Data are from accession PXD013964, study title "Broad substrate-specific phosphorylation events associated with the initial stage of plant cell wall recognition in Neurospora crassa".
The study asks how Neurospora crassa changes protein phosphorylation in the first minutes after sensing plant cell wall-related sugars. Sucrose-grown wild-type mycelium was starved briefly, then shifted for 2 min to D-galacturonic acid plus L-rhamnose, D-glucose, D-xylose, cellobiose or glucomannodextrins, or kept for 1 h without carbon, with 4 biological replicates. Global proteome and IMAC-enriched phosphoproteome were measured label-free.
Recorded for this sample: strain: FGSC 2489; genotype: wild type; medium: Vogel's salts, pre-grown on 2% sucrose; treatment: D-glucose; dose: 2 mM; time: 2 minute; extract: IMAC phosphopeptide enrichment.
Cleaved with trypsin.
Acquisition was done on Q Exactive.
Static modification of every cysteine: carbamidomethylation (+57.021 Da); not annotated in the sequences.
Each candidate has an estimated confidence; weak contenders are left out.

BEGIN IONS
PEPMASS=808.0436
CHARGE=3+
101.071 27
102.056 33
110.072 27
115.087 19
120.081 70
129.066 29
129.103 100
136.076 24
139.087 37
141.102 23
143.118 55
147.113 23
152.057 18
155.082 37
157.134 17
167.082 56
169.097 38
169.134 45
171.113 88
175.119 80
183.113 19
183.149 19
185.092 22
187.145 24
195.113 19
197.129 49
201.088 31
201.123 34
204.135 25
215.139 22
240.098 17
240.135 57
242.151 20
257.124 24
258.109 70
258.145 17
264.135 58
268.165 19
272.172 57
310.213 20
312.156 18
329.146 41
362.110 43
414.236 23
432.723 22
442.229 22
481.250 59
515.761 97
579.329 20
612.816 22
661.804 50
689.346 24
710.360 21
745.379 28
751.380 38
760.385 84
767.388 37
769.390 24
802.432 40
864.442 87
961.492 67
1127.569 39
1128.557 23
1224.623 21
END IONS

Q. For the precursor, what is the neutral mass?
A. The m/z less the proton mass (1.00728), all multiplied by 3, is 2421.109 Da.

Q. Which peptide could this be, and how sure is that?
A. AGEALQQVTSDPPS[Phospho]PPGMGSFLR
Estimated probability: 99%

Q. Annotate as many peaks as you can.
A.
a2 101.07
immonium E 102.06
immonium F 120.08
b2 129.07
y1 175.12
b3-H2O 240.10
b3 258.11
b4 329.15
int PPS[Phospho] 362.11
a5 414.24
y8 2+ 432.72
b5 442.23
y9 2+ 481.25
y10-H3PO4 2+ 515.76
y5 579.33
y12-H3PO4 2+ 612.82
y12 2+ 661.80
y6 710.36
y7 767.39
y8 864.44
y9 961.49
y11-H3PO4 1127.57
y12-H3PO4 1224.62

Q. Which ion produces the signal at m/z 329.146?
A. Assignment for m/z 329.146: b4, i.e. the first 4 residues (AGEA), charge 1+.